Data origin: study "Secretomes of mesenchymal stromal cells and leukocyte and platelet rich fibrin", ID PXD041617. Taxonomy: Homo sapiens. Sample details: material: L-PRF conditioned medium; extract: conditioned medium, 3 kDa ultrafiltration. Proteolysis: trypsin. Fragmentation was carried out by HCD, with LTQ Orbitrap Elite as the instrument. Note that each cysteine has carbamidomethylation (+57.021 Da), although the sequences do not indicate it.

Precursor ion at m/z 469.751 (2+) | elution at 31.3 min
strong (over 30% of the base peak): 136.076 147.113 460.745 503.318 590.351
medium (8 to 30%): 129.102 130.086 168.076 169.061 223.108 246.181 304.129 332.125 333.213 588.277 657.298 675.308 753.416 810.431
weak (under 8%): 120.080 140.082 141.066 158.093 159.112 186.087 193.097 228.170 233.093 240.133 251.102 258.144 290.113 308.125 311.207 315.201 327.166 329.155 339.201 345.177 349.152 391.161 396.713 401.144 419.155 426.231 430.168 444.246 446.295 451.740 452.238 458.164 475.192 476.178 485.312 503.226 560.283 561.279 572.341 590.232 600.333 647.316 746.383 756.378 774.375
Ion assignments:
mz,ion
147.113,y1 +K
246.181,y2 +V
333.213,y3 +S
446.295,y4 +L
503.318,y5 +G
590.351,y6 +S
753.416,y7 +Y
810.431,y8 +G
186.087,b2 +QG
349.152,b3 +Y
129.102,y1-H2O
130.086,y1-NH3
228.170,y2-H2O
315.201,y3-H2O
485.312,y5-H2O
572.341,y6-H2O
396.713,y8-H2O^2
168.076,b2-H2O
169.061,b2-NH3
332.125,b3-NH3
419.155,b4-NH3
475.192,b5-H2O
476.178,b5-NH3
588.277,b6-H2O
675.308,b7-H2O
774.375,b8-H2O
158.093,a2
460.745,precursor-H2O^2
223.108,internal YS-CO
233.093,internal YS-H2O
240.133,internal SGL-H2O
251.102,internal YS
258.144,internal SGL
290.113,internal GYS-H2O
308.125,internal GYS
345.177,internal SGLS
136.076,immonium Y
ID: QGYSGLSVK
Conf.: 0.99
Other contenders: none found
Modified residues: none | Taxon: Homo sapiens | Termini: one end was not made by the enzyme | Stretches of unproven order: none